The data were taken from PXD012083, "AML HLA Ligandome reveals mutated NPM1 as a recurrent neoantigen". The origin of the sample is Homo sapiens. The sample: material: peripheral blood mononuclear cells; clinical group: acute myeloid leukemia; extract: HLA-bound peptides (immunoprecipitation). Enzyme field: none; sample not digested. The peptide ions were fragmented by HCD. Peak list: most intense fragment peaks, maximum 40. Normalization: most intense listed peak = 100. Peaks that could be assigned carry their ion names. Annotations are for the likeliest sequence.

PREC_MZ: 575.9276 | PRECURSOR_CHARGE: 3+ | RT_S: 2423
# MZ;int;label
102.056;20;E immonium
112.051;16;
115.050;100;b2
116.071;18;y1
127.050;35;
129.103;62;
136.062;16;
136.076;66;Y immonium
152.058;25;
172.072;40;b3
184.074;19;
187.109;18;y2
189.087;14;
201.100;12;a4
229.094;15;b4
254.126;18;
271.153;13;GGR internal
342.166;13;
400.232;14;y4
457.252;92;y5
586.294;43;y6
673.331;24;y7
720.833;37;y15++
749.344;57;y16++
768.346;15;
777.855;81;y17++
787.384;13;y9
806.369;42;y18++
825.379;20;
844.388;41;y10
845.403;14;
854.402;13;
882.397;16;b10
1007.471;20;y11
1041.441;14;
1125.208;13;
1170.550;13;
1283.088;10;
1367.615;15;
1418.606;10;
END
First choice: GGGGGGGRYYGGGSEGGRAP
Match confidence: 0.99
Other possibilities: nothing close
Elemental formula: C70H104N26O26 | Theoretical neutral mass: 1724.7615 Da | Mass error: -0.3 ppm | Bonds covered: 13 of 19 | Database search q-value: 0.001 | From protein: Heterogeneous nuclear ribonucleoprotein L (HNRNPL, P14866) | Protein positions: 39-58 | Taxon: Homo sapiens | Precursor neutral mass: 1724.761 Da